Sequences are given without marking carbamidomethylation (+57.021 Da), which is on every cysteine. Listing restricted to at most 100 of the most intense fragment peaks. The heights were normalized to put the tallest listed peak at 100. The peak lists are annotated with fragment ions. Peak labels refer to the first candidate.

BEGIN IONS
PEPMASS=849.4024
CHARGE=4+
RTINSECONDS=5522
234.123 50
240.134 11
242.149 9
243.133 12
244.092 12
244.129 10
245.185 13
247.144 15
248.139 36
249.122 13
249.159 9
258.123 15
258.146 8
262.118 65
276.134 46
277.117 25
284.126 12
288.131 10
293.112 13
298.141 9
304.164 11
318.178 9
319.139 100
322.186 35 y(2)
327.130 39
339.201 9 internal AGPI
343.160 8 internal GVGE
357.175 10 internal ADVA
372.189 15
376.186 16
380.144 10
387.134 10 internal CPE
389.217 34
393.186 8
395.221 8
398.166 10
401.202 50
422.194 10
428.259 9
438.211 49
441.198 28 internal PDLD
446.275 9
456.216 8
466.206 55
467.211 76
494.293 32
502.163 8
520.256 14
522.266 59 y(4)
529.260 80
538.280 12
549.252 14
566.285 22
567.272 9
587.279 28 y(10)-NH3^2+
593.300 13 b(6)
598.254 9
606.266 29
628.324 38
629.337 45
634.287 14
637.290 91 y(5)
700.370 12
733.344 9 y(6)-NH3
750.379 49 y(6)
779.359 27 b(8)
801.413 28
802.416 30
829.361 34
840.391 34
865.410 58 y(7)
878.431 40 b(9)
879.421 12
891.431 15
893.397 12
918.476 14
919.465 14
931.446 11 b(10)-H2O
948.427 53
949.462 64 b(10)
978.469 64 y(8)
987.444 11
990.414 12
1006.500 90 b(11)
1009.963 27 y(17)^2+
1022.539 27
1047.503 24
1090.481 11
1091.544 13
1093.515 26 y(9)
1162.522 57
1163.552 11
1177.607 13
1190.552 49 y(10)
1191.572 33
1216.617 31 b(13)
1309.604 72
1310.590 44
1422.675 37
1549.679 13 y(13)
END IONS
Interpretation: LGVGEHADVAGPICPEDKTEEPDLDIDAEFR
Assignment confidence: almost certain, 99%
Other candidates: none in contention
Modified residues: only the fixed ones
From protein: Titin isoform X1 (ttn.1, A0AC58GHJ4)
Residues: 17263-17293
Taxon: Danio rerio
Measured neutral mass: 3393.580 Da
Order taken from the database: L1-H6, A7-D8, P12-I13, P15-K18, T19-E21, A28-E29, F30-R31

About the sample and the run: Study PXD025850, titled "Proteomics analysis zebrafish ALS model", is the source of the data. The sample material stems from Danio rerio. Recorded for this sample: material: whole larvae; time: 6 days post fertilization. The proteins underwent trypsin digestion. For these measurements the instrument was Q Exactive.